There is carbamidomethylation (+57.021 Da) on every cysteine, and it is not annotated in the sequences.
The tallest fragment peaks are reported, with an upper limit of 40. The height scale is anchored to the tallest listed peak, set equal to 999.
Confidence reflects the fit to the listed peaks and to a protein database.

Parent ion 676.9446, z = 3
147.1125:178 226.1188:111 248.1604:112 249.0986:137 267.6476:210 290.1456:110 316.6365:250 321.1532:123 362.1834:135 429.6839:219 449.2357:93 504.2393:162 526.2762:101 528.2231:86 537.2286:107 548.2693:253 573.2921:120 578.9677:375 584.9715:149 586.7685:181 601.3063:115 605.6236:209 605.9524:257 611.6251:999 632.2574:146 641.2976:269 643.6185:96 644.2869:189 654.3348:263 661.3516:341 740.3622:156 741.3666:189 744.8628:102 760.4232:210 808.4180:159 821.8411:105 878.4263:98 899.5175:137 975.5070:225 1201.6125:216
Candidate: T[Phospho]RS[Phospho]RS[Phospho]PESQVIGENTK (0.60)
Observed mass: 2027.812 Da
Peaks accounted for:
147.1125 178 y1
226.1188 111 n/a
248.1604 112 y2
249.0986 137 n/a
267.6476 210 n/a
290.1456 110 n/a
316.6365 250 n/a
321.1532 123 n/a
362.1834 135 n/a
429.6839 219 n/a
449.2357 93 n/a
504.2393 162 n/a
526.2762 101 n/a
528.2231 86 n/a
537.2286 107 n/a
548.2693 253 y5
573.2921 120 n/a
578.9677 375 n/a
584.9715 149 n/a
586.7685 181 n/a
601.3063 115 y11^2+
605.6236 209 n/a
605.9524 257 n/a
611.6251 999 n/a
632.2574 146 n/a
641.2976 269 n/a
643.6185 96 n/a
644.2869 189 p-H3PO4^3+
654.3348 263 n/a
661.3516 341 y6
740.3622 156 n/a
741.3666 189 n/a
744.8628 102 n/a
760.4232 210 y7
808.4180 159 n/a
821.8411 105 n/a
878.4263 98 n/a
899.5175 137 n/a
975.5070 225 y9
1201.6125 216 y11

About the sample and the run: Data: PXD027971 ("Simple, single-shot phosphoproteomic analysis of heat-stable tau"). Species listed for the study: Macaca mulatta and Rattus norvegicus. Experimental condition: material: dorsolateral prefrontal cortex; time: 7 years of age; age group: young; extract: heat-stable fraction, TiO2 phosphopeptide enrichment. Protease: trypsin. Instrument used: Q Exactive.